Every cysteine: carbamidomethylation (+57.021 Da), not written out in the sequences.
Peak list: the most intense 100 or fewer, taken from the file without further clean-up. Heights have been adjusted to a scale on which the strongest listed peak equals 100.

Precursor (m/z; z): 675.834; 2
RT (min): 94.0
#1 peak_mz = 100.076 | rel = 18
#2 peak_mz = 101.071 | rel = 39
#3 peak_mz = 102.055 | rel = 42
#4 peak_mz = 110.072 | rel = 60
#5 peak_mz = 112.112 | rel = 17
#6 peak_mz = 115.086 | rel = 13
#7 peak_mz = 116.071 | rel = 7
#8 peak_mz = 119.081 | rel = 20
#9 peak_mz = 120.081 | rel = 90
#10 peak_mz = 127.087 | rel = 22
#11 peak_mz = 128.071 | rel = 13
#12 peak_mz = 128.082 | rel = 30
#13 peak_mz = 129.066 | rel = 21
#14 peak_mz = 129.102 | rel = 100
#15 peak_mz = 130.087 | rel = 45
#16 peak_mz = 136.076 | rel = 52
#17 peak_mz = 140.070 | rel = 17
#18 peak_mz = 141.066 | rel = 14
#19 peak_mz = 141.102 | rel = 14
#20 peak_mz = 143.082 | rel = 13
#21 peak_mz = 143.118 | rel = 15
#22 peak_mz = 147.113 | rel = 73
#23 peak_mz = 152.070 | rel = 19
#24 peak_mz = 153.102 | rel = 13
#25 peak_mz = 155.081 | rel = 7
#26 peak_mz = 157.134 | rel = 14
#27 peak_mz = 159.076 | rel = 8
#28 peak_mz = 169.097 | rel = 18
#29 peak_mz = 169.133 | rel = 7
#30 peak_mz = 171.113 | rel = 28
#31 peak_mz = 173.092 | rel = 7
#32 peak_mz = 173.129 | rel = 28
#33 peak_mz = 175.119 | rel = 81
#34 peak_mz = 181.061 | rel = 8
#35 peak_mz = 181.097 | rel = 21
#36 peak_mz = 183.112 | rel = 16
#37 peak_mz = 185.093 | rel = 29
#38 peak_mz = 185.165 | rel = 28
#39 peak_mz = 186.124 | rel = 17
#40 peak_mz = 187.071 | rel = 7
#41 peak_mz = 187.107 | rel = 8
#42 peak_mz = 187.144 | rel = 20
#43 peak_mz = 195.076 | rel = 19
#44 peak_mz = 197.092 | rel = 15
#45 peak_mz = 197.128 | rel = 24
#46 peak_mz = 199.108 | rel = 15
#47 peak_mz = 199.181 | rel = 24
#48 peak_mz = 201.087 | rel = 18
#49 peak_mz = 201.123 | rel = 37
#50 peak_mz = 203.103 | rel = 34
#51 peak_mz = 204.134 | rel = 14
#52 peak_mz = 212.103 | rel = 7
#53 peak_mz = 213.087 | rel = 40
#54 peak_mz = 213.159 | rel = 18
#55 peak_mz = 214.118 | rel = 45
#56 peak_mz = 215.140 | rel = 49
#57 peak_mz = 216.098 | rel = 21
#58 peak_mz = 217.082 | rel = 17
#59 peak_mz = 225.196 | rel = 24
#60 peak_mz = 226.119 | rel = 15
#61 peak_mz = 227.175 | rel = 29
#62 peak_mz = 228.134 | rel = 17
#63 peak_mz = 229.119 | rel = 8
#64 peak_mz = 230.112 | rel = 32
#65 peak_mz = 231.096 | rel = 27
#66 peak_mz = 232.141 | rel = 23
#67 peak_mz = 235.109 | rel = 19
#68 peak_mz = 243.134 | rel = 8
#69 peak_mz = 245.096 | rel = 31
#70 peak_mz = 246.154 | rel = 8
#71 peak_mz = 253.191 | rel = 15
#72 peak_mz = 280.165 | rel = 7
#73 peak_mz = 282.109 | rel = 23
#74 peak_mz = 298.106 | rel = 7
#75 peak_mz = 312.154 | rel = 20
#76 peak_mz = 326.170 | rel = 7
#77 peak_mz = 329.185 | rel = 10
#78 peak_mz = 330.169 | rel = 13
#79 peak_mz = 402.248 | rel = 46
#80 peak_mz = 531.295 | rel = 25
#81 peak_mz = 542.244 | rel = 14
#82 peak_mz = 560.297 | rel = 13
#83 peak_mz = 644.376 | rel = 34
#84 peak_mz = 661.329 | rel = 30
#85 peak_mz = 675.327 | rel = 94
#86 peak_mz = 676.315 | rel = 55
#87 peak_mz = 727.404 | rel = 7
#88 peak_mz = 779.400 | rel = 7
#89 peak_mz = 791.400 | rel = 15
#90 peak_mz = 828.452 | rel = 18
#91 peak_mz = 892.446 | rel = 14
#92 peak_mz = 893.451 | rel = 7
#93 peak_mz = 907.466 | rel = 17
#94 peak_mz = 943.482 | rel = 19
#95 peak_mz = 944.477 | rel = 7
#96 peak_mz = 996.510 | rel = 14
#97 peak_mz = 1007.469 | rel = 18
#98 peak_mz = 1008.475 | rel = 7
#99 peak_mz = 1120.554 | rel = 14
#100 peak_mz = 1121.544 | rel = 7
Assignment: ETLDTM[Oxidation]LEGLGR [99%]
PTMs: oxidation on M6
Elemental formula: C55H95N15O22S
Intensity explained: 22%
Backbone bonds with an ion: 9 of 11
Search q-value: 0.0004
Precursor neutral mass: 1349.653 Da
What each peak is:
102.055,a1
175.119,y1
203.103,a2
213.087,b2-H2O
228.134,internal GLG
231.096,b2
232.141,y2
326.170,b3-H2O
402.248,y4
531.295,y5
542.244,b5-H2O
644.376,y6
727.404,y7-CH4SO
791.400,y7
828.452,y8-CH4SO
892.446,y8
893.451,y8 iso1
943.482,y9-CH4SO
1007.469,y9
1008.475,y9 iso1
1120.554,y10

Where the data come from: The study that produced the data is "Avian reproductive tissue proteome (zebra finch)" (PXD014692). In terms of species, the sample is from Taeniopygia guttata. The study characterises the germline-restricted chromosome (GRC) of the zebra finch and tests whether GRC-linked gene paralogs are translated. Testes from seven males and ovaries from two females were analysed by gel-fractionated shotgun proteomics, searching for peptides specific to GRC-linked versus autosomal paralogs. The sample: run type: fraction series; extract: RIPA buffer protein extract, SDS-PAGE in-gel tryptic digest. Digested with trypsin. Instrument and fragmentation method: Q Exactive, HCD.